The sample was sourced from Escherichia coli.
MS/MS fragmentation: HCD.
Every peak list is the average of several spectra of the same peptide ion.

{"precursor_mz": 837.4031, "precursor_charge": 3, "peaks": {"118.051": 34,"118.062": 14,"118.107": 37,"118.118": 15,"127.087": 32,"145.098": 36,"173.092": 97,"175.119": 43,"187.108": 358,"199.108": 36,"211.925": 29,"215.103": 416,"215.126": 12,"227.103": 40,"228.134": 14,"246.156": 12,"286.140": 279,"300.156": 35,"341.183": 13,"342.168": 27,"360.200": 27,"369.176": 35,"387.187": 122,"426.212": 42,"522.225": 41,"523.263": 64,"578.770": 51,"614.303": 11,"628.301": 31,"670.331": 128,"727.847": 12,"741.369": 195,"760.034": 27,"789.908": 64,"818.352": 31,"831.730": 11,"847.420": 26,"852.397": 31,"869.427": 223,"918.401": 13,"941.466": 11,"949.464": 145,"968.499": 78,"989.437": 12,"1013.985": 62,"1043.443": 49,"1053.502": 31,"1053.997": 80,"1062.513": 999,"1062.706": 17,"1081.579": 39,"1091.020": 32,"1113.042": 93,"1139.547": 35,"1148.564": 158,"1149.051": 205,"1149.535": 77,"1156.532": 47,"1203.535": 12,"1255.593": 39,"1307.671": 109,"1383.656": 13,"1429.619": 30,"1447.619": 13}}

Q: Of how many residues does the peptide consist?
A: Residue count: 22.

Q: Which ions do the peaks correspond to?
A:
ion	m/z
y1 +R	175.119
y2 +A	246.156
y3 +N	360.200
y4 +Y	523.263
y6 +AF	741.369
y7 +Q	869.427
y8 +V	968.499
y9 +L	1081.579
y11 +PE	1307.671
y13++ +RD	789.908
y14++ +D	847.420
y16++ +GF	949.464
y17++ +E	1013.985
y18++ +P	1062.513
y19++ +T	1113.042
y20++ +A	1148.564
b2 +DV	215.103
b3 +A	286.140
b4 +T	387.187
b11	1203.535
b13 +PE	1429.619
y7-NH3	852.397
y18-H2O++	1053.502
y18-NH3++	1053.997
y20-H2O++	1139.547
b4-H2O	369.176
a2	187.108
p-NH3+++	831.730
p++	1255.593
internal-AT-CO	145.098
internal-AT	173.092
internal-TP	199.108
internal-PE	227.103
internal-VQ	228.134
y20++ isotope	1149.051
y20++ 2nd isotope	1149.535

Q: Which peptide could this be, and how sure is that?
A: DVATPEGFDRDPELVQAFYNAR - 99%

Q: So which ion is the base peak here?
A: Assignment for m/z 1062.513: y18++, i.e. the last 18 residues (PEGFDRDPELVQAFYNAR), charge 2+.

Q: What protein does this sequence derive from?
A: NAD-dependent protein deacylase (cobB, P75960), residues 74 to 95.